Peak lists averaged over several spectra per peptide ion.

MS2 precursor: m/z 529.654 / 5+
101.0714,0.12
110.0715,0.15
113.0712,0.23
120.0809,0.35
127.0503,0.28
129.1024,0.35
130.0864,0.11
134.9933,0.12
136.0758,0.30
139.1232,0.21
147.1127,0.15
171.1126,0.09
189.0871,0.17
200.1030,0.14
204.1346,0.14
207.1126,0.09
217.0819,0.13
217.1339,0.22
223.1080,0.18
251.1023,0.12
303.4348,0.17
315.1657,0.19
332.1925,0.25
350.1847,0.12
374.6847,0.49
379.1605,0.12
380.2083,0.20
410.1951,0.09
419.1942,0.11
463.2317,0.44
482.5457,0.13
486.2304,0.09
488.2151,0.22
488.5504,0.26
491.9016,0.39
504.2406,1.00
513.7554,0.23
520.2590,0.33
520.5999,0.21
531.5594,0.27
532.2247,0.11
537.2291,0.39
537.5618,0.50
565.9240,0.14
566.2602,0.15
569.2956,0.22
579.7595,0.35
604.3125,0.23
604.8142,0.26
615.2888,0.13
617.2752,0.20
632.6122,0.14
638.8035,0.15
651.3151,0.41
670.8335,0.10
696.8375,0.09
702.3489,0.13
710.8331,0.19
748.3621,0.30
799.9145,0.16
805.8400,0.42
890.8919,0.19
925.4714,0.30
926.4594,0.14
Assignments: y(1) +K (147.1127), y(3) +NA (332.1925), y(6)(2+) +HMV (350.1847), y(8)(2+) +PE (463.2317), y(9)(2+) +T (513.7554), y(11)(2+) +SY (638.8035), b(2) +SE (217.0819), b(11)(2+) (579.7595), b(12)(3+) +P (419.1942), y(1)-H2O (129.1024), y(1)-NH3 (130.0864), y(3)-NH3 (315.1657), a(2) (189.0871), imm Q (101.0714), imm H (110.0715), imm Y (136.0758)
Rank 1: SEQRDGDNKGAPLSYTPEHMVNAK (high, 90%)
Modified residues: none; Calculated mass: 2643.2347 Da; Backbone bonds with an ion: 9 of 23; Order taken from the database: S1-E2, Q3-A11, S14-Y15, P17-E18, H19-V21, N22-A23

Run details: Sample origin: Escherichia coli. MS/MS fragmentation: HCD.